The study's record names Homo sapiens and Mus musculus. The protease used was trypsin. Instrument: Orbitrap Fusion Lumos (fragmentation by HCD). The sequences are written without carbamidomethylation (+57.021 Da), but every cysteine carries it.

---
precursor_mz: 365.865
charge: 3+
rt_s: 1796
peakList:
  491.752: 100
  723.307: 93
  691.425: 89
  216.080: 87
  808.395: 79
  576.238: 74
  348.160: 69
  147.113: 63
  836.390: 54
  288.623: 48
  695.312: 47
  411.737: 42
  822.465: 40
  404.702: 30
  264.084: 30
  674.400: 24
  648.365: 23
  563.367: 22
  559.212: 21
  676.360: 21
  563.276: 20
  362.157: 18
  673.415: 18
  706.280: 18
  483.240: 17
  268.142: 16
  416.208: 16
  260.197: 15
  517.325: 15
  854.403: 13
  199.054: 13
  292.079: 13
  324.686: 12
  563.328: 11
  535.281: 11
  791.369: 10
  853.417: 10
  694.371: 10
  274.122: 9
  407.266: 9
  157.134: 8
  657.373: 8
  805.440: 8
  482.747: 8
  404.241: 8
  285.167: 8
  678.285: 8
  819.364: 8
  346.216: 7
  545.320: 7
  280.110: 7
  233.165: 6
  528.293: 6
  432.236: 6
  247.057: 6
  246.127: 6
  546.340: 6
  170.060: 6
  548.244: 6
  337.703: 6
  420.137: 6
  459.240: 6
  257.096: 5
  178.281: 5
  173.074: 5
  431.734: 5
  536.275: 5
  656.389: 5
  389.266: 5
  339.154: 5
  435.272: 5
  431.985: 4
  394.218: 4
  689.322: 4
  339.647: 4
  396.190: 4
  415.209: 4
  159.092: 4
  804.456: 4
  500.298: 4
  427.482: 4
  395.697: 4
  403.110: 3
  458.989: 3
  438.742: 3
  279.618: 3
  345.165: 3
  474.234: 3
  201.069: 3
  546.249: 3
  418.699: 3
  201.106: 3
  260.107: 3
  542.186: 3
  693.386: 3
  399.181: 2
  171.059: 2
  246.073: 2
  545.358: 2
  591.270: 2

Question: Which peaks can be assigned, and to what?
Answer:
147.113	y1 +K
260.197	y2 +I
407.266	y3 +F
563.367	y4 +R
691.425	y5 +Q
346.216	y5²⁺
822.465	y6 +M
411.737	y6²⁺
491.752	y7²⁺ +C
274.122	b2 +IC
689.322	b5 +MQR
345.165	b5²⁺
836.390	b6 +F
418.699	b6²⁺
545.358	y4-H2O
546.340	y4-NH3
674.400	y5-NH3
337.703	y5-NH3²⁺
805.440	y6-NH3
483.240	y7-NH3²⁺
819.364	b6-NH3
246.127	a2
808.395	a6
416.208	internal-MQR
420.137	internal-CMQ
432.236	internal-QRF
545.320	internal-QRFI
563.276	internal-MQRF
576.238	internal-CMQR

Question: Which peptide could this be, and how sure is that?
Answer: ICMQRFIK (prob. 0.99)

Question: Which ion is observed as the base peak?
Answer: m/z 491.752 is due to y7²⁺, that is, the last 7 residues (CMQRFIK), charge 2+.

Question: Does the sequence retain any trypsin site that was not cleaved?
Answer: 1, C-terminal to R5.

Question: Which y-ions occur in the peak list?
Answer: y1, y2, y3, y4, y5, y6 and y7.